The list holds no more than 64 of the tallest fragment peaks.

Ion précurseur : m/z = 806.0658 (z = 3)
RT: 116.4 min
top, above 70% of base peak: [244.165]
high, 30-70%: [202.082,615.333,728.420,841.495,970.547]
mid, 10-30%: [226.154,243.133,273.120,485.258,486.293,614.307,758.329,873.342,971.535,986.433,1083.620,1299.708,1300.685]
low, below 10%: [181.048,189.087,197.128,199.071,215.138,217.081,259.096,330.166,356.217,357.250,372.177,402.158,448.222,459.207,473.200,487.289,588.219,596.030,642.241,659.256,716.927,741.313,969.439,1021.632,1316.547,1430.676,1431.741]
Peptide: SNAEADAVDLMSELEIIEELPK
Assignment confidence: 99%
PTMs: none
Monoisotopic mass: 2415.1727 Da
Precursor mass error: +1.2 ppm
Explained intensity: 82%
Bond coverage: 18 of 21
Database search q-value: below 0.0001
Species: Sordaria macrospora
Observed mass: 2415.176 Da
Order taken from the database: S1-N2, S12-E13, P21-K22
Annotation:
244.165: y2
357.250: y3
486.293: y4
615.333: y5
728.420: y6
841.495: y7
970.547: y8
1083.620: y9
1299.708: y11
202.082: b2
273.120: b3
402.158: b4
473.200: b5
588.219: b6
659.256: b7
758.329: b8
873.342: b9
986.433: b10
226.154: y2-H2O
642.241: b7-NH3
741.313: b8-NH3
1316.547: b13-NH3
189.087: int SE-CO
199.071: int SE-H2O
215.138: int EL-CO
217.081: int SE
243.133: int EL
330.166: int SEL
356.217: int LEI
372.177: int ELE
459.207: int SELE
485.258: int ELEI

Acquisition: Organism: Sordaria macrospora. Experimental condition: strain: R19027 (wild type); genotype: wild type; genome: PRJNA391581; material: mycelium; time: 7 days; medium: BMM liquid medium; method: trypsin digestion, pH 8. The proteins were cleaved with trypsin.